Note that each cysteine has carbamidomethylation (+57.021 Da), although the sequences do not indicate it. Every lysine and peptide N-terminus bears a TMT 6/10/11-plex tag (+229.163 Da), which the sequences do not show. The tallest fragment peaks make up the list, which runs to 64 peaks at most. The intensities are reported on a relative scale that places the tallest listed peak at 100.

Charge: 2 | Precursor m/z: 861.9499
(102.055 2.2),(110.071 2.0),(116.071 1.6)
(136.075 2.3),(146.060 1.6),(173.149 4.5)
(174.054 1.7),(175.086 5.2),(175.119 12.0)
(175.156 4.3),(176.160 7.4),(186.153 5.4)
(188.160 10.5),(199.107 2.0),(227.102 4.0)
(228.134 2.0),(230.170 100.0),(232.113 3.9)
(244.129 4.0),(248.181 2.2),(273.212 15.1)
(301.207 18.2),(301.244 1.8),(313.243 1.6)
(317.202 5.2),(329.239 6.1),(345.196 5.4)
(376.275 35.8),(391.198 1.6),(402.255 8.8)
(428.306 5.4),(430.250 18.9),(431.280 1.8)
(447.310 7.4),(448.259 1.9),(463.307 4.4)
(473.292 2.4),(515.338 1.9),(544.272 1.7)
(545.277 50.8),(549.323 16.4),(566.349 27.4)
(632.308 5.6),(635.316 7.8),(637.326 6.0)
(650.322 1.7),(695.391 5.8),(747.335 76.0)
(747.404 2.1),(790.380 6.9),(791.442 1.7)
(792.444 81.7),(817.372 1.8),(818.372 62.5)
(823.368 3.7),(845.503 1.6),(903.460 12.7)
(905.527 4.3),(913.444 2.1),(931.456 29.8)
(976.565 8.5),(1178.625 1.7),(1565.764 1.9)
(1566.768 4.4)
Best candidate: AEDSDAIPEW[Trp->Kynurenin]K (confidence 0.90)
Molecular formula: C70[13C]8H121N15[15N]2O26; Theoretical neutral mass: 1721.8878 Da; Precursor mass error: -1.5 ppm; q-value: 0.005; Protein: Ankyrin-1 (Ank1, Q02357); Position in protein: 1586-1596; Protein's organism: Mus musculus
Interpreted peaks:
* 102.055 = imm. E
* 199.107 = int PE-CO
* 227.102 = int PE
* 230.170 = cleaved tag
* 273.212 = a1+
* 301.207 = b1+
* 376.275 = y1+
* 402.255 = a2+
* 430.250 = b2+
* 545.277 = b3+
* 549.323 = y2-NH3+
* 566.349 = y2+
* 632.308 = b4+
* 695.391 = y3+
* 747.335 = b5+
* 790.380 = a6+
* 792.444 = y4+
* 818.372 = b6+
* 903.460 = a7+
* 905.527 = y5+
* 913.444 = b7-H2O+
* 931.456 = b7+
* 976.565 = y6+
* 1178.625 = y8+

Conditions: Sample: Mus musculus. Conditions of this sample: strain: C57BL/6 background; material: tibialis anterior muscle; health: mixed: healthy and Duchenne muscular dystrophy models; time: 16 weeks of age; multiplexed genotypes: wild type, mdx, mdx52 (3 mice each); fraction: IEF fraction 11. Cleaved with trypsin. Fragmentation: HCD; instrument: Q Exactive.